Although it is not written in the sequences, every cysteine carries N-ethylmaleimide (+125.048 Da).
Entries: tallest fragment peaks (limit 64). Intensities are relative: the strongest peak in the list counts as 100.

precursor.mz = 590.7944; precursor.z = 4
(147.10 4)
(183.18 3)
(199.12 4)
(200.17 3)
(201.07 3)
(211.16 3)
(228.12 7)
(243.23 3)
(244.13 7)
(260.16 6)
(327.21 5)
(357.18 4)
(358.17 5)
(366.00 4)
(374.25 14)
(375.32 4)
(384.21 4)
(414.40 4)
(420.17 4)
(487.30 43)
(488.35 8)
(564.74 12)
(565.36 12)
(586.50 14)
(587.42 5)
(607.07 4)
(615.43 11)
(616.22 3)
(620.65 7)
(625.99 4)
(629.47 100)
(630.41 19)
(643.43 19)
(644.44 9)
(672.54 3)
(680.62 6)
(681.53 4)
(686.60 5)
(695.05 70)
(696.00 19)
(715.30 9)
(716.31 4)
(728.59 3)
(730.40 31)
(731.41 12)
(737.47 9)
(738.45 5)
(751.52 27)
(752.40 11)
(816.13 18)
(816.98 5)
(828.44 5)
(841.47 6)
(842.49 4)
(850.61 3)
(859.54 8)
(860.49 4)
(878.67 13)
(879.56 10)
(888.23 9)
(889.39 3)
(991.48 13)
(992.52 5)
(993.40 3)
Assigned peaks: {"y1 +K": 147.10, "y2 +L": 260.16, "y3 +N": 374.25, "y4 +I": 487.30, "y6 +GV": 643.43, "y7 +S": 730.40, "y8 +E": 859.54, "b6": 715.30, "b6^2": 358.17, "b7 +L": 828.44, "b8 +Y": 991.48, "b9^2 +H": 564.74, "b10^2 +E": 629.47, "b11^2 +M": 695.05, "b12^2 +I": 751.52, "b13^2 +E": 816.13, "b15^2 +SG": 888.23, "y3-NH3": 357.18, "y8-H2O": 841.47, "y3 M+1": 375.32, "y4 M+1": 488.35, "y6 M+1": 644.44, "b6 M+1": 716.31, "y7 M+1": 731.41, "y8 M+1": 860.49, "b8 M+1": 992.52}
Leading candidate: (ac)-TREGNDLYHEMIESGVINLK (moderate, 75%); else another sequence or form (very weak, 25%)

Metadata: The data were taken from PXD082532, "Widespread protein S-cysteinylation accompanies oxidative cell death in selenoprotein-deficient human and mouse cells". Organisms in this study: Homo sapiens and Mus musculus. Sample details: extract: in-gel tryptic digest. Protease for the digest: trypsin. How were the spectra acquired? On Orbitrap Fusion Lumos, using HCD. Fragment tolerance: 0.5 m/z.